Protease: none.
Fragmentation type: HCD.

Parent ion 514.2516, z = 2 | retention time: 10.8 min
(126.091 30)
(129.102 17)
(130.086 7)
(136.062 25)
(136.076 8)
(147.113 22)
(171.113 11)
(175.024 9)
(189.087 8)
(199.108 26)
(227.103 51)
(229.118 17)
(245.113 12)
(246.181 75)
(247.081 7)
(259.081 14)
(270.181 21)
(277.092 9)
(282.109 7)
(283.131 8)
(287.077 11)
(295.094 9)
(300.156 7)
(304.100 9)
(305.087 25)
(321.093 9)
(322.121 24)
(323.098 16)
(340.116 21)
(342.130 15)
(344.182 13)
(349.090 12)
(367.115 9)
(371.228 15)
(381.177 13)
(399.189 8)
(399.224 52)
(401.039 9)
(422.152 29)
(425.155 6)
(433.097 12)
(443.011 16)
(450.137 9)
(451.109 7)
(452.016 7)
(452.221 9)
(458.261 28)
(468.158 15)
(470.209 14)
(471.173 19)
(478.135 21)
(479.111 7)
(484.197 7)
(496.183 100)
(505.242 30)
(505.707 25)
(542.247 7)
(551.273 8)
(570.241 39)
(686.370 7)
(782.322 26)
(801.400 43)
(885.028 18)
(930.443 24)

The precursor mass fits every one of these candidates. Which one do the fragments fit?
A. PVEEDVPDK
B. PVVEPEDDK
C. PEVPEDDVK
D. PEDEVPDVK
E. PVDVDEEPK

It is D, PEDEVPDVK.

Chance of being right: 99%
Peak assignments: 147.113 = y1, 246.181 = y2, 458.261 = y4, 686.370 = y6, 801.400 = y7, 930.443 = y8, 227.103 = b2, 342.130 = b3, 471.173 = b4, 570.241 = b5, 782.322 = b7, 129.102 = y1-18, 130.086 = y1-17, 344.182 = y3-17, 199.108 = a2, 542.247 = a5, 505.242 = prec-18(2+)